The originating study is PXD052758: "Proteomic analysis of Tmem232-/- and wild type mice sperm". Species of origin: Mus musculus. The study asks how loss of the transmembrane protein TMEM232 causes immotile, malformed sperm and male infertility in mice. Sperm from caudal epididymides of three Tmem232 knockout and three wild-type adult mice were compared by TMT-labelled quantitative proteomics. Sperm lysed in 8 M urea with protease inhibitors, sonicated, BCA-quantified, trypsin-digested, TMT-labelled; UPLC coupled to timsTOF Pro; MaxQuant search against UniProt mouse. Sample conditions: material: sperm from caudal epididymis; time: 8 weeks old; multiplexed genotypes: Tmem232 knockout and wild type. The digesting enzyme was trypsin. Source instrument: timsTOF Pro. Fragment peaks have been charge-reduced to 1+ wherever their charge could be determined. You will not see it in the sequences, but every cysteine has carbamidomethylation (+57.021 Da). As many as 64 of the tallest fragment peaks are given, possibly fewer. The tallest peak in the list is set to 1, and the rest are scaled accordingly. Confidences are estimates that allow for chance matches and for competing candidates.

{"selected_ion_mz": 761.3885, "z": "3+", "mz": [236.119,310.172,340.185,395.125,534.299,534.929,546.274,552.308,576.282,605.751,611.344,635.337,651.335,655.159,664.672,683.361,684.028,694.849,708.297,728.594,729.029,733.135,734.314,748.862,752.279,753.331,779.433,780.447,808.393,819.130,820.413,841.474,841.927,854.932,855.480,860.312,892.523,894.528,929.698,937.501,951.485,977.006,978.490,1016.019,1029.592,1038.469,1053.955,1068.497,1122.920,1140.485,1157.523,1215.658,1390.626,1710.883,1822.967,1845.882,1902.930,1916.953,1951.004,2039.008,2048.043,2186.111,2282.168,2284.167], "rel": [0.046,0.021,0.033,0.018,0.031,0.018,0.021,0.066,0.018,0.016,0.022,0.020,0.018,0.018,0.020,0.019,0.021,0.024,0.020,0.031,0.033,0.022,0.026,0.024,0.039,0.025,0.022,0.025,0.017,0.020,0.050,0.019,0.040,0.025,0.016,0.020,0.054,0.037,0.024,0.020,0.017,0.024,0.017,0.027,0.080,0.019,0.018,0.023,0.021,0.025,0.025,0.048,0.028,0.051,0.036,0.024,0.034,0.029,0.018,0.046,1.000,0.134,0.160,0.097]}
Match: PHPELAYCVWHIQVGKGYK - high, 99%
Modified residues: only the fixed ones | Calculated mass: 2281.1466 Da | Intensity explained: 48% | Measured neutral mass: 2281.144 Da
Fragment annotation: 310.172 [y2]; 340.185 [int(PEL)]; 552.308 [y5]; 734.314 [int(PELAYC)]; 779.433 [y7]; 808.393 [b7]; 854.932 [y14++]; 892.523 [y8]; 978.490 [b17-NH3++]; 1016.019 [y17-NH3++]; 1029.592 [y9]; 1215.658 [y10]; 1390.626 [b11]; 1951.004 [y16]; 2048.043 [y17]